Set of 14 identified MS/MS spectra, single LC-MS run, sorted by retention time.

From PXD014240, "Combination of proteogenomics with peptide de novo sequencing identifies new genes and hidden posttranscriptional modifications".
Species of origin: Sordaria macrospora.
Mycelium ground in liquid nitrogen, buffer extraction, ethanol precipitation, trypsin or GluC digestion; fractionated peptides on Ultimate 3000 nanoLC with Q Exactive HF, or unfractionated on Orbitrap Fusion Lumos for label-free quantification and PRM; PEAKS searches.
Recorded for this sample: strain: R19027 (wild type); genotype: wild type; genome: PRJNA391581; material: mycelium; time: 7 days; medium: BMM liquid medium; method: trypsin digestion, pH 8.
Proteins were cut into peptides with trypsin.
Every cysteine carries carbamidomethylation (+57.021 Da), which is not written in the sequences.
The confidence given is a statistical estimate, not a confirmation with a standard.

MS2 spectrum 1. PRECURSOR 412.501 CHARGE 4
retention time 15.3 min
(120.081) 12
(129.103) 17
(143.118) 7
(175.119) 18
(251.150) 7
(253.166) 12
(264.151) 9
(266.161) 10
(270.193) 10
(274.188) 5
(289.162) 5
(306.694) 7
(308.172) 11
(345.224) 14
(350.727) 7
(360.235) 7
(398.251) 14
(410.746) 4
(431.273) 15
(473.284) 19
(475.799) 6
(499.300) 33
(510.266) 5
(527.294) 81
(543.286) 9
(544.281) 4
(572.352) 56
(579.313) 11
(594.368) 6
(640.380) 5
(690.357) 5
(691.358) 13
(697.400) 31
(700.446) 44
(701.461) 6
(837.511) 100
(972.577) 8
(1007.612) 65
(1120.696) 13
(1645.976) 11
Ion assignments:
175.119	y_1
251.150	internal-LH
253.166	b_2-NH3
264.151	b_4++
266.161	internal-HK
270.193	b_2
274.188	y_2
308.172	internal-GLH
345.224	y_3
350.727	y_6++
398.251	b_3
410.746	y_7-NH3++
473.284	y_4
475.799	y_8++
499.300	a_4
510.266	b_4-NH3
527.294	b_4
572.352	y_5
640.380	b_5
697.400	b_6
700.446	y_6
837.511	y_7
1007.612	y_9
1120.696	y_10
Suggested sequence: LRQELGLHKVQAVR (99%)
Modified residues: none; Theoretical neutral mass: 1645.9740 Da; Protein match: Peptidase A1 domain-containing protein (SMACR_07843, A0A8S8ZLD4)
Likely also present: TRVGEFLAGKR (3+), giving y_3 360.235, y_4 431.273, b_5 543.286, b_6 690.357

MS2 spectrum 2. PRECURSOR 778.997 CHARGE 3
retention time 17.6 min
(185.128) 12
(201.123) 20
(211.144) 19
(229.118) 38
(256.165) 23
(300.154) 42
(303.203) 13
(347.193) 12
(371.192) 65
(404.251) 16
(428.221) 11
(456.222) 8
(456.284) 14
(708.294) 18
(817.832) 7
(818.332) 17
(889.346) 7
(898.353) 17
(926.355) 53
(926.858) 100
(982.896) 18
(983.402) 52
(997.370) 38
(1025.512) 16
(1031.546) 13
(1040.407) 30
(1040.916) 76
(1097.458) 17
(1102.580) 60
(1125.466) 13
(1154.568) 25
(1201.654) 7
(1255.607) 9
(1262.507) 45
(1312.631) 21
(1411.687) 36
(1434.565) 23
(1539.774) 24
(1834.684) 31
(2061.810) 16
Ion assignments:
256.165	b_3
300.154	internal-ALD
347.193	y_3
371.192	b_4
708.294	y_6
817.832	y_14++
926.355	y_16++
926.858	y_16++ iso1
982.896	y_17++
997.370	y_8
1040.407	y_18++
1125.466	y_9
1262.507	y_10
1434.565	y_12
1834.684	y_16-NH3
2061.810	y_18-H2O
Suggested sequence: AALDLGCAEGDHKCECSNAEK (99%)
Modified residues: only the fixed ones; Theoretical neutral mass: 2333.9675 Da; Protein match: CFEM domain-containing protein (SMACR_08019, A0A8S8ZT60)
Likely also present: GGQNVANLRDETGVK (2+), giving y_3 303.203, y_4 404.251, b_5 456.222, b_10 1025.512, y_9 1031.546, y_10 1102.580, y_11 1201.654, b_12 1255.607, b_14 1411.687

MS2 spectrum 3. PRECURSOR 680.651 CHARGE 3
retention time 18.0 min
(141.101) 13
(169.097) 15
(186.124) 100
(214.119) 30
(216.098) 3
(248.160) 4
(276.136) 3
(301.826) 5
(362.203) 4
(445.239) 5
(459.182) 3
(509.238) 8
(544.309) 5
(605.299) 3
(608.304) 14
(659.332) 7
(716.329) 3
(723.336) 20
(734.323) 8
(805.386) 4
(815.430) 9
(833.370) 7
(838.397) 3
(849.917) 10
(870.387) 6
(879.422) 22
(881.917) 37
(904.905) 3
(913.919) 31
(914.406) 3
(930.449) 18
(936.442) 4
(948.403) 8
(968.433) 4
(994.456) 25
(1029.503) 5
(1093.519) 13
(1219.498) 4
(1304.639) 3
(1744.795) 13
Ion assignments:
186.124	a_2
214.119	b_2
216.098	internal-NT
248.160	y_2
276.136	internal-M[Oxidation]K
362.203	y_3
445.239	y_4-CH4SO
459.182	internal-SNQE
509.238	y_4
544.309	y_5-CH4SO
608.304	y_5
659.332	y_6-CH4SO
723.336	y_6
805.386	y_7-NH3
815.430	y_8-CH4SO
838.397	y_15-CH4SO++
870.387	y_15++
879.422	y_8
881.917	y_16-CH4SO++
904.905	y_16-H2O++
913.919	y_16++
930.449	y_9-CH4SO
994.456	y_9
1093.519	y_10
Suggested sequence: NVSNQEM[Oxidation]KVDGVDVM[Oxidation]NTK (99%)
Modified residues: oxidation on M7 and oxidation on M15; Theoretical neutral mass: 2038.9300 Da; Protein match: Glucose-6-phosphate isomerase (SMACR_00816, A0A8S9A3C7)

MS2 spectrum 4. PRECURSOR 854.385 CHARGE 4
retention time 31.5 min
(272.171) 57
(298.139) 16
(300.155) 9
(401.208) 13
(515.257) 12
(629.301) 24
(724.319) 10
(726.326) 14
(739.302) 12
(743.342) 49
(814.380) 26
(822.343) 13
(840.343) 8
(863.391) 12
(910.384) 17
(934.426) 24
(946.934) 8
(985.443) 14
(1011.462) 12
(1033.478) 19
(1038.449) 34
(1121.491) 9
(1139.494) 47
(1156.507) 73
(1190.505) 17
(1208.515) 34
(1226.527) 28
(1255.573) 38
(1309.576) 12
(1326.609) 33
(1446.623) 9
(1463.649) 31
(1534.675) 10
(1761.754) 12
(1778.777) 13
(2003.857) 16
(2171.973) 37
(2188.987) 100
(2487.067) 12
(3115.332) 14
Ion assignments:
272.171	y_2
298.139	internal-PAE
300.155	b_3
515.257	y_4
629.301	y_5
743.342	y_6
814.380	y_7
910.384	b_8
985.443	y_9
1038.449	b_9
1121.491	b_10-H2O
1139.494	b_10
1156.507	y_11
1208.515	b_11-H2O
1226.527	b_11
1255.573	y_12
1309.576	y_13-NH3
1326.609	y_13
1761.754	y_17-NH3
1778.777	y_17
2003.857	y_19-NH3
2171.973	y_21-NH3
2188.987	y_21
3115.332	y_29
Suggested sequence: ADITDQHEQTSPAELDEAHAVGNGNANNNEPR (99%)
Modified residues: none; Theoretical neutral mass: 3413.5104 Da; Protein match: MADS box protein (mcm1, Q0VZ34)

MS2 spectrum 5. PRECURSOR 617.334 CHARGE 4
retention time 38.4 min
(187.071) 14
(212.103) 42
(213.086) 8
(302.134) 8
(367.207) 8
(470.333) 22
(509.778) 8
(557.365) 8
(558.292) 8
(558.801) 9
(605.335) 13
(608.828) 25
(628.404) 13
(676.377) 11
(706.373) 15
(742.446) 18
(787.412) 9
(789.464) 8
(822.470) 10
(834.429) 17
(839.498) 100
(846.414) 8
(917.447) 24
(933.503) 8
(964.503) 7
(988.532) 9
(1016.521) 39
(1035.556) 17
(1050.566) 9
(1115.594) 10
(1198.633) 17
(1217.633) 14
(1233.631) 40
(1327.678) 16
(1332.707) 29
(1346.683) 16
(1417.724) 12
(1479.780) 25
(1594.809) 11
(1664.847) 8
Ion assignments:
212.103	internal-PN
302.134	internal-TEA
367.207	internal-KHT
470.333	y_4
557.365	y_5
558.292	b_10++
608.828	b_11++
628.404	y_6
676.377	y_13++
742.446	y_7
822.470	y_8-NH3
839.498	y_8
846.414	b_7
917.447	b_8
988.532	a_9
1016.521	b_9
1115.594	b_10
1198.633	b_11-H2O
1233.631	y_12-NH3
1327.678	b_12-H2O
Suggested sequence: DKHTHNIAVVTEAPNPNASPLIK (90%)
Modified residues: none; Theoretical neutral mass: 2465.3027 Da; Protein match: Polyketide synthase protein (SMACR_07685, A0A8S8ZY07)
Likely also present: NAANFVGDKVQGATATASK (3+), giving y_8 706.373, y_9 834.429, y_10 933.503, y_14 1332.707, y_15 1479.780

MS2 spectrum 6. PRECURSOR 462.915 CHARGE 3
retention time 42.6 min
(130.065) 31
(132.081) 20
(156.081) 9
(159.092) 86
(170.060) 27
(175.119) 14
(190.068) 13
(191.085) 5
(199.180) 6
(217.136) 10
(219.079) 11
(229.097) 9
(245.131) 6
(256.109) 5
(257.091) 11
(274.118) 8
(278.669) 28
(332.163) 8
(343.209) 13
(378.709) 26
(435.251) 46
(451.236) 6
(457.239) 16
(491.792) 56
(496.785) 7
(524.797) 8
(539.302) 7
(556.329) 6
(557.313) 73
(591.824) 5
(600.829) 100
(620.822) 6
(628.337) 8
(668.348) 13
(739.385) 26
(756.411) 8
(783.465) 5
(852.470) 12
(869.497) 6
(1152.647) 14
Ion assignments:
159.092	immonium W
175.119	y_1
191.085	internal-SM-CO
217.136	internal-ML-CO
219.079	internal-SM
245.131	internal-ML
256.109	b_2-H2O
274.118	b_2
278.669	y_5++
332.163	internal-SML
343.209	y_3
378.709	y_7++
435.251	y_8++
457.239	precursor-NH3+++
491.792	y_9++
539.302	y_5-NH3
556.329	y_5
557.313	y_10++
591.824	y_11-H2O++
600.829	y_11++
668.348	y_6-NH3
739.385	y_7-NH3
756.411	y_7
852.470	y_8-NH3
869.497	y_8
Suggested sequence: WSMLLAEGRPAR (99%)
Modified residues: none; Theoretical neutral mass: 1385.7238 Da; Protein match: SGT1 protein (SMACR_03192, A0A8S9A196)

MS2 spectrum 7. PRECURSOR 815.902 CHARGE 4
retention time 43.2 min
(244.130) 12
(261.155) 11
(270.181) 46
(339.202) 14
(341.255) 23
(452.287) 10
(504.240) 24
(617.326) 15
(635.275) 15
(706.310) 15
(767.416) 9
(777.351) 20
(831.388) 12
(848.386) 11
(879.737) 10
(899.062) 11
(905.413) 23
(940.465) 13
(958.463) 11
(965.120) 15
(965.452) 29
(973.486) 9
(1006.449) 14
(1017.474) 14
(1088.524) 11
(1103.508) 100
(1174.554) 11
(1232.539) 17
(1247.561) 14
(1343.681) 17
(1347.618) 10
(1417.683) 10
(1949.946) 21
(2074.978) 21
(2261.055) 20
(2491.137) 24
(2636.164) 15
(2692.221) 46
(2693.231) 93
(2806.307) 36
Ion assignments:
244.130	y_3-NH3
261.155	y_3
270.181	b_3
504.240	y_6
617.326	y_7
973.486	y_10
1088.524	y_11
1417.683	y_15
2491.137	y_27
2692.221	y_30
2693.231	y_30 iso1
Suggested sequence: VLGVSLGGSGSSGEGDKLGGEGSGKDEQVLGGEGGK (90%)
Modified residues: none; Theoretical neutral mass: 3259.5804 Da; Protein match: Amine oxidase (SMACR_08598, A0A8S8ZVK4)

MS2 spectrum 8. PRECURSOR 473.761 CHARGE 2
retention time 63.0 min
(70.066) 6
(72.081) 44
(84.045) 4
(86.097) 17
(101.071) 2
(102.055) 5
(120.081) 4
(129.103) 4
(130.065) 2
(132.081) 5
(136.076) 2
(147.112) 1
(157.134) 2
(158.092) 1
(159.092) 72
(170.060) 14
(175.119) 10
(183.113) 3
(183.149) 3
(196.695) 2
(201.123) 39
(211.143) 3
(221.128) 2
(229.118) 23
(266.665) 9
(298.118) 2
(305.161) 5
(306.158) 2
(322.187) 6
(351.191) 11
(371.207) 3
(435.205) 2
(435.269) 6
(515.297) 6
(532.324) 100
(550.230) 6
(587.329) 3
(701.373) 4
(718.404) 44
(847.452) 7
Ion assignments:
70.066	immonium P
72.081	immonium V
84.045	immonium E-H2O
86.097	immonium L/I
102.055	immonium E
120.081	immonium F
158.092	y_1-NH3
159.092	immonium W
175.119	y_1
183.149	internal-PI-CO
201.123	a_2
211.143	internal-PI
229.118	b_2
266.665	y_4++
305.161	y_2-NH3
322.187	y_2
351.191	y_5-NH3++
435.269	y_3
515.297	y_4-NH3
532.324	y_4
701.373	y_5-NH3
718.404	y_5
847.452	y_6
Suggested sequence: VEWPIFR (99%)
Modified residues: none; Theoretical neutral mass: 945.5072 Da; Protein match: Carboxylesterase type B domain-containing protein (SMACR_02515, A0A8S8ZNF9)

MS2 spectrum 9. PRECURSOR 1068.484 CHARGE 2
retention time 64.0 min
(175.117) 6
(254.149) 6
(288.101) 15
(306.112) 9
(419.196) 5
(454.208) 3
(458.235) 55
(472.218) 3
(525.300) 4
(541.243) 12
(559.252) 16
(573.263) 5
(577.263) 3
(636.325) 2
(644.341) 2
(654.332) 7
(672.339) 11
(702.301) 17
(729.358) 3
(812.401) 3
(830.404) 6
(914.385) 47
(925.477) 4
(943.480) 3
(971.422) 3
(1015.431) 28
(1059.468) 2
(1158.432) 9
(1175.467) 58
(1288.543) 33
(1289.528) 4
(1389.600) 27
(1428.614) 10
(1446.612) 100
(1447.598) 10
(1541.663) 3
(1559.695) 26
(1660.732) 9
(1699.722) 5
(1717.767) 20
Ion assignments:
175.117	y_1
288.101	b_3-H2O
306.112	b_3
419.196	b_4
458.235	y_4
559.252	b_6-H2O
573.263	y_5
577.263	b_6
672.339	b_7-H2O
702.301	y_6
729.358	b_8-H2O
830.404	b_9-H2O
914.385	y_8
943.480	b_10-H2O
1015.431	y_9
1059.468	precursor-H2O++
1158.432	y_10-NH3
1175.467	y_10
1288.543	y_11
1389.600	y_12
1428.614	y_13-H2O
1446.612	y_13
1559.695	y_14
1660.732	y_15
1717.767	y_16
Suggested sequence: SSMLGTLGTLCTPDEDGPER (99%)
Modified residues: only the fixed ones; Theoretical neutral mass: 2134.9511 Da; Protein match: Carboxymethylenebutenolidase (SMACR_07279, A0A8S8ZN25)

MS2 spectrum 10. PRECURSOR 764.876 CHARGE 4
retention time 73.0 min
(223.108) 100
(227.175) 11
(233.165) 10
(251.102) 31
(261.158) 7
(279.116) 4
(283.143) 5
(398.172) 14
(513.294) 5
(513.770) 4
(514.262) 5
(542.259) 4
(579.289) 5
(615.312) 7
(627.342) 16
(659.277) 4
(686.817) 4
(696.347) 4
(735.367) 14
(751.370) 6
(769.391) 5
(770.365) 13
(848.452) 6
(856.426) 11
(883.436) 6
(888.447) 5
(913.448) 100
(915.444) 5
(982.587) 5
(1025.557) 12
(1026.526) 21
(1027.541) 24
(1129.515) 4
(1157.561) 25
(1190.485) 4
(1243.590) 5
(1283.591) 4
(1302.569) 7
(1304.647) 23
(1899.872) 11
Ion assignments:
223.108	a_2
233.165	internal-FL-CO
251.102	b_2
261.158	internal-FL
279.116	internal-FM
398.172	b_3
513.770	y_9++
579.289	y_10++
735.367	y_20+++
751.370	y_6-H2O
769.391	y_6
856.426	y_7
913.448	y_8
1026.526	y_9
1157.561	y_10
1243.590	b_23-NH3++
1304.647	y_11
Suggested sequence: SYFLNEVDGLKSNDGIFMIGSTNHLER (90%)
Modified residues: none; Theoretical neutral mass: 3055.4709 Da; Protein match: ATPase AAA-type core domain-containing protein (SMACR_07897, A0A8S8ZKF0)

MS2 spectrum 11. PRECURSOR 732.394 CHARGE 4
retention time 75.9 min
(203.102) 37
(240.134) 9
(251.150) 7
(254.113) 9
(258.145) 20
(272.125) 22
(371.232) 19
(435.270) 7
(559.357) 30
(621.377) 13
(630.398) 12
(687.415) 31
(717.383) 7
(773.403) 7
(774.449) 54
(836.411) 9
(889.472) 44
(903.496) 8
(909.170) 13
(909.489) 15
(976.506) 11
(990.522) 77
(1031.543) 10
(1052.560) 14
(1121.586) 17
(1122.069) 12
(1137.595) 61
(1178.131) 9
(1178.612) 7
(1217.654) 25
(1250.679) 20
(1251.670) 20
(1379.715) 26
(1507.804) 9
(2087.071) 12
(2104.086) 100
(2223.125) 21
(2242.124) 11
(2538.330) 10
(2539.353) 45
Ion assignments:
203.102	b_2
240.134	internal-KE-H2O
251.150	internal-IH
258.145	internal-KE
272.125	b_3-H2O
371.232	internal-KEL
435.270	internal-AIIH
559.357	y_5
630.398	y_6
687.415	y_7
774.449	y_8
889.472	y_9
990.522	y_10
1031.543	b_10-H2O
1052.560	y_19++
1137.595	y_11
1178.612	b_11
1250.679	y_12
1379.715	y_13
1507.804	y_14
2087.071	y_19-NH3
2104.086	y_19
2223.125	b_20-NH3
2538.330	y_23
Suggested sequence: TTSVAIIHPEELQKELFTDSGAGTLIR (99%)
Modified residues: none; Theoretical neutral mass: 2925.5448 Da; Protein match: N-acetyltransferase domain-containing protein (SMACR_01258, A0A8S8ZUM6)

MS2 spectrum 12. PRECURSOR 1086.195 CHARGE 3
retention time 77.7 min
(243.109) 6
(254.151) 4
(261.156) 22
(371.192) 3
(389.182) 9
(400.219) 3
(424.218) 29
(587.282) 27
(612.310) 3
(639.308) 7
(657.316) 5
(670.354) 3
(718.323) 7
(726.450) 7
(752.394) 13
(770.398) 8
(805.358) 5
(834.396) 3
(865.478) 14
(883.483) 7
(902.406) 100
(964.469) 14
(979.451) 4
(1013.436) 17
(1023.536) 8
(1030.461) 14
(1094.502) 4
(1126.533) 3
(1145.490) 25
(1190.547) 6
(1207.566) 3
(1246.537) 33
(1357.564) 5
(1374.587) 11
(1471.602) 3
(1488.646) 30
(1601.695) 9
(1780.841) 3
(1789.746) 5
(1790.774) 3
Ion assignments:
243.109	internal-NQ
254.151	b_3-H2O
261.156	y_3
371.192	internal-QEL
400.219	b_4
424.218	y_4
587.282	y_5
639.308	b_6-H2O
657.316	b_6
718.323	y_6
752.394	b_7-H2O
770.398	b_7
805.358	y_7
865.478	b_8-H2O
883.483	b_8
902.406	y_8
1013.436	y_9-NH3
1023.536	b_10-H2O
1030.461	y_9
1145.490	y_10
1246.537	y_11
1357.564	y_12-NH3
1374.587	y_12
1471.602	y_13-NH3
1488.646	y_13
1601.695	y_14
Suggested sequence: TVAQQELLGTLQGQGMLNQTDQPSMYYGGK (99%)
Modified residues: none; Theoretical neutral mass: 3255.5540 Da; Protein match: glucan endo-1,3-beta-D-glucosidase (SMACR_03868, A0A8S8ZQ42)

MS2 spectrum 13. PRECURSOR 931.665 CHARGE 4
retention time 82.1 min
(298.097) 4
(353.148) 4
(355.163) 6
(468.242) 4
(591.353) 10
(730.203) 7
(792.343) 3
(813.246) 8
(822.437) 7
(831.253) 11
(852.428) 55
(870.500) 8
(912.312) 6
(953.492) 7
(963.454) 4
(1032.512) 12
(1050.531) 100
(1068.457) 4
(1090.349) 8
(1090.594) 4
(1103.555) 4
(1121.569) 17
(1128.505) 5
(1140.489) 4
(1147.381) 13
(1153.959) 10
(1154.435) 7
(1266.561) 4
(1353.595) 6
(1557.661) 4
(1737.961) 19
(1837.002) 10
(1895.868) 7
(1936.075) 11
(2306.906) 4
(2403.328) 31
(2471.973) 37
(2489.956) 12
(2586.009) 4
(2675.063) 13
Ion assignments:
298.097	b_2
468.242	y_8-H2O++
730.203	b_6
813.246	b_7-H2O
831.253	b_7
852.428	y_7
912.312	b_8-H2O
953.492	y_8
1032.512	y_9-H2O
1050.531	y_9
1090.349	b_9
1103.555	y_10-H2O
1121.569	y_10
1147.381	b_10
2471.973	b_21-H2O
2489.956	b_21
2586.009	b_22-NH3
Suggested sequence: HCDDSDTVCGWSFIIHTNCPSLAPTPCSFTIK (90%)
Modified residues: only the fixed ones; Theoretical neutral mass: 3722.6262 Da; Protein match: Uncharacterized protein (SMACR_09183, A0A8S8ZJQ0)

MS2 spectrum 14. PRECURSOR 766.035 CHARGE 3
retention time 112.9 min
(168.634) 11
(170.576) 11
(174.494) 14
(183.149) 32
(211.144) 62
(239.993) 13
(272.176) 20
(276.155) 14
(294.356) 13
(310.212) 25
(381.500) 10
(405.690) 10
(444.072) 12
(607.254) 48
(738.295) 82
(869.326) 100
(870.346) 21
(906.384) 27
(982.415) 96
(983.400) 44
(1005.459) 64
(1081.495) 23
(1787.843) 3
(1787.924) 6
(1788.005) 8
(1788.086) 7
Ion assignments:
183.149	internal-PL-CO
211.144	internal-PL
272.176	a_2
276.155	y_2
310.212	internal-VPL
607.254	y_5
738.295	y_6
869.326	y_7
906.384	b_7
982.415	y_8
1005.459	b_8
1081.495	y_9
Suggested sequence: WLQDTFDVPLVIMMTDDEK (90%)
Modified residues: none; Theoretical neutral mass: 2295.0803 Da; Protein match: Tryptophan--tRNA ligase, cytoplasmic (SMACR_06611, A0A8S8ZID7)